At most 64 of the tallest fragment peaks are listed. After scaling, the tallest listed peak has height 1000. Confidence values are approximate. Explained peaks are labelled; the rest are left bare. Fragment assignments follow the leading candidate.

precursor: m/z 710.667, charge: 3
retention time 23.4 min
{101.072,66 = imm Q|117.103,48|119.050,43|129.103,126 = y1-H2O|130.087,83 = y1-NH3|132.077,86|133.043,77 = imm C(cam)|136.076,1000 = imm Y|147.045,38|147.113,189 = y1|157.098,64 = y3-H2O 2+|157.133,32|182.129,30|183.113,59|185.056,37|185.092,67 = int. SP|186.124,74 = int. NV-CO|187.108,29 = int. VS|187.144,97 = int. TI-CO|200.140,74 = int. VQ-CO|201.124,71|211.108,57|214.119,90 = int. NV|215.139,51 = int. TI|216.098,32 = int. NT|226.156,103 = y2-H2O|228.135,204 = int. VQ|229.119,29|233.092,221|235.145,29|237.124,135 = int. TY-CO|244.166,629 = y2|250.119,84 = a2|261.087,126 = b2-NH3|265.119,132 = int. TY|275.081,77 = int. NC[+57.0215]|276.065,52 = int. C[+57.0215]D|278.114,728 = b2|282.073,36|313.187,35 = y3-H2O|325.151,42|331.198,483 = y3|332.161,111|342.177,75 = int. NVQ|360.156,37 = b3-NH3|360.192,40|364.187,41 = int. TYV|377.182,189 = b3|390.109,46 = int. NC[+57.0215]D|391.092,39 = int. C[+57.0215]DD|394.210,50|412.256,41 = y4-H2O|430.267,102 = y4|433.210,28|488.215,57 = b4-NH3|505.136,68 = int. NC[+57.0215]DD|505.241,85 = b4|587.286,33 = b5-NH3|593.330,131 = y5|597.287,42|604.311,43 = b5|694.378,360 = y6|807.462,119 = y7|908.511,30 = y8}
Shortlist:
- YNVQVNC[+57.0215]DDNTITYVSPK	0.99
Elemental formula: C91H140N24O33S | Monoisotopic mass: 2128.9735 Da | Matched intensity: 85% | Bond coverage: 12 of 17 | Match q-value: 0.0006

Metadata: Protease: trypsin. Instrument of acquisition: Q Exactive.